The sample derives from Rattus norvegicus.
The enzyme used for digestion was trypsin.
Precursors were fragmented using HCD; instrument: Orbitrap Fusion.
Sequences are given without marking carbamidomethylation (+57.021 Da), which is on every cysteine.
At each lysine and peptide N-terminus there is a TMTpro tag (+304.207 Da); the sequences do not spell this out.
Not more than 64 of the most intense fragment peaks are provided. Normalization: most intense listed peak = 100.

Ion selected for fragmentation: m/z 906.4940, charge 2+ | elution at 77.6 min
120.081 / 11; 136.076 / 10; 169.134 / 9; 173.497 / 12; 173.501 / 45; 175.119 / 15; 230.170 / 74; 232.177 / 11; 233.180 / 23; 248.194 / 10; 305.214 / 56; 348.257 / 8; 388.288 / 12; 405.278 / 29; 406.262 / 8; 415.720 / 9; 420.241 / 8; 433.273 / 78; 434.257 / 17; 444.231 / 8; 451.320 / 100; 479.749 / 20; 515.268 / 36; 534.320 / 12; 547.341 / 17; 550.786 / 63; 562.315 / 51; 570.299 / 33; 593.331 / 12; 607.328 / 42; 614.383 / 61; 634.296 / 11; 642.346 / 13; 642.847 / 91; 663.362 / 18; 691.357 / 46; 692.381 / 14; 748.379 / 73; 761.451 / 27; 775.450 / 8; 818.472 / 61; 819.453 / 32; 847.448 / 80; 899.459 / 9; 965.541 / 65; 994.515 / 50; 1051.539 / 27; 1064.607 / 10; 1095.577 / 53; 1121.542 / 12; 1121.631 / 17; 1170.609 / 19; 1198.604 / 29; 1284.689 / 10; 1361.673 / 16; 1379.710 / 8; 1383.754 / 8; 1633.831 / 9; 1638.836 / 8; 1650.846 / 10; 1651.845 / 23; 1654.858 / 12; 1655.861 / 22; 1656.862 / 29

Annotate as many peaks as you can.
y1 (451.320); b5 (847.448); b1 (433.273); b4 (748.379); y5 (965.541); y4 (818.472); y2 (614.383); intact tag (305.214); b2 (562.315); b6 (994.515); b3 (691.357); a5 (819.453); a1 (405.278); b8 (1198.604); y3 (761.451); b7 (1051.539); a8 (1170.609); a3 (663.362); y7 (1121.631); b9 (1361.673); a2 (534.320); immonium F (120.081); y6 (1064.607); immonium Y (136.076); y9 (1379.710)

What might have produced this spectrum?
QEEGVFGFYK
Certainty: confident, 99%